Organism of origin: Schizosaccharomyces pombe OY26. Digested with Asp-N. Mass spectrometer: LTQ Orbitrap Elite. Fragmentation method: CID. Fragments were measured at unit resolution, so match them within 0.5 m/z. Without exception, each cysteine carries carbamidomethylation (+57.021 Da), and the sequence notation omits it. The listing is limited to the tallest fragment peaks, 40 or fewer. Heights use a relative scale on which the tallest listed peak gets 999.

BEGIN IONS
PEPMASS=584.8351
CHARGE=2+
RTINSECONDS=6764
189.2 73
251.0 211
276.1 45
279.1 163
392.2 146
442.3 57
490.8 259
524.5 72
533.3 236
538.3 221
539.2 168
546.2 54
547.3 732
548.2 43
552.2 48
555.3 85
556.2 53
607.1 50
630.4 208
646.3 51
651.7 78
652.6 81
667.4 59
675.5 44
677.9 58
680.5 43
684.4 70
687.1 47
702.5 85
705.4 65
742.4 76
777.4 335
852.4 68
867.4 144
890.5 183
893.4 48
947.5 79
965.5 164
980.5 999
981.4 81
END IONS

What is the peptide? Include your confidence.
DYLFKTVLIG
Conf.: 0.99
Other candidates: n/a

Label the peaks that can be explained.
b8 (980.5); b9++ (547.3); y7 (777.4); b8++ (490.8); a2 (251.0); y6 (630.4); y8 (890.5); b4 (539.2); b2 (279.1); b3 (392.2); b7 (867.4); b8 iso1 (981.4); y2 (189.2); b5 (667.4)

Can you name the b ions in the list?
b2, b3, b4, b5, b7, b8 and b9.

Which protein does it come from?
GTP-binding protein ypt3 (ypt3, P17610), residues 8 to 17.

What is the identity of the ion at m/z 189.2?
The ion y2 gives the peak at m/z 189.2; it corresponds to the last 2 residues (IG), charge 1+.